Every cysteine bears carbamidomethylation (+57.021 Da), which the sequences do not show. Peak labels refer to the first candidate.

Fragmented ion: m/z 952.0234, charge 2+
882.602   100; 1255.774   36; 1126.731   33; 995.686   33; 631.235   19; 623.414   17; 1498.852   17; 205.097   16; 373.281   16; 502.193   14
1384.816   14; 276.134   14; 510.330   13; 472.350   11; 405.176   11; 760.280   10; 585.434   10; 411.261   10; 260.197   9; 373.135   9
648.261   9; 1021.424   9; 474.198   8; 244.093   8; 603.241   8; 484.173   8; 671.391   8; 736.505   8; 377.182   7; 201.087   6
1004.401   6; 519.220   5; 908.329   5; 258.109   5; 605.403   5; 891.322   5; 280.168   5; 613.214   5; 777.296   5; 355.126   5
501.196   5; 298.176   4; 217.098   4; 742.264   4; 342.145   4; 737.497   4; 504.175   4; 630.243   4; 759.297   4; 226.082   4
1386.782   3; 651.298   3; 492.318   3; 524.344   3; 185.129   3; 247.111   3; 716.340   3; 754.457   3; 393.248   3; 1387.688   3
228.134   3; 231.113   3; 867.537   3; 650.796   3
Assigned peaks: {"internal-AQ(+0.98)": 201.087, "b(2)": 205.097, "internal-Q(+0.98)N": 244.093, "internal-GAQ(+0.98)": 258.109, "y(2)": 260.197, "b(3)": 276.134, "internal-LPS-H2O": 280.168, "internal-LPS": 298.176, "internal-Q(+0.98)NE-H2O": 355.126, "internal-Q(+0.98)NE": 373.135, "y(3)": 373.281, "a(4)": 377.182, "b(4)": 405.176, "internal-LPSI": 411.261, "y(4)": 472.350, "b(5)-NH3": 502.193, "internal-NEEM": 504.175, "internal-PSILV": 510.330, "b(5)": 519.220, "y(5)": 585.434, "internal-PSILVL": 623.414, "b(6)-NH3": 631.235, "b(6)": 648.261, "b(7)-H2O": 759.297, "b(7)-NH3": 760.280, "y(8)": 882.602, "b(8)-NH3": 891.322, "y(9)": 995.686, "b(9)-NH3": 1004.401, "b(9)": 1021.424, "y(10)": 1126.731, "y(11)": 1255.774, "y(12)": 1384.816, "y(13)": 1498.852}
ID: FGAQ(+0.98)NEEMLPSILVLLK, probability 0.99
Modifications: deamidation on Q4
Formula: C87H143N19O26S
Share of listed intensity explained: 79%
Bond coverage: 12 of 16
Species: Homo sapiens

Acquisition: Sample organism: Homo sapiens. Experimental condition: run type: fraction series; material: cell lysate tryptic digest; method: 2D SCX-RP UHPLC-MS/MS, long gradients; fraction: SCX 50 mM salt step. Enzyme used for proteolysis: trypsin. Fragmentation used: HCD.